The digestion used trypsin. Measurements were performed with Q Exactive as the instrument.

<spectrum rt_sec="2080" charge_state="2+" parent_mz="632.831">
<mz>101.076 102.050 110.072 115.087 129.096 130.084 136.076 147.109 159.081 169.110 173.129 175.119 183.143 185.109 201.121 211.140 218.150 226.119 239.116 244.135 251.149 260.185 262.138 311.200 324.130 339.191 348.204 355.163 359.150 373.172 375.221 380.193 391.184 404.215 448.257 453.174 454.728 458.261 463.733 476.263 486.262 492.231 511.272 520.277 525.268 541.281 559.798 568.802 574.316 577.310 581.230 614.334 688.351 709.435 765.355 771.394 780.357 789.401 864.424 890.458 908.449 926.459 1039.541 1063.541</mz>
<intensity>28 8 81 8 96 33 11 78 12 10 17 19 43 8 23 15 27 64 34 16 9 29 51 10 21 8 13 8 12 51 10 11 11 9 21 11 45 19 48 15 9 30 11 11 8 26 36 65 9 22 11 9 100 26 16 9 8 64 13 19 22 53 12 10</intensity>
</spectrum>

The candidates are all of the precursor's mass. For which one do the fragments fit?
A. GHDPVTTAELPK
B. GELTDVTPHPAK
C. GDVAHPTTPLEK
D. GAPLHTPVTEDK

Answer: D
Counting the matched b and y ions gives 0 for A, 2 for B, 0 for C and 13 for D.

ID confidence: very high, 99%
Explained peaks: 110.072 (H immonium), 226.119 (b3), 239.116 (HT internal), 251.149 (LH internal), 262.138 (y2), 348.204 (PLH internal), 373.172 (y3-H2O), 391.184 (y3), 454.728 (y8-H2O++), 463.733 (y8++), 476.263 (b5), 492.231 (y4), 511.272 (y9-H2O++), 520.277 (y9++), 559.798 (y10-H2O++), 568.802 (y10++), 577.310 (b6), 688.351 (y6), 771.394 (y7-H2O), 789.401 (y7), 908.449 (y8-H2O), 926.459 (y8), 1039.541 (y9)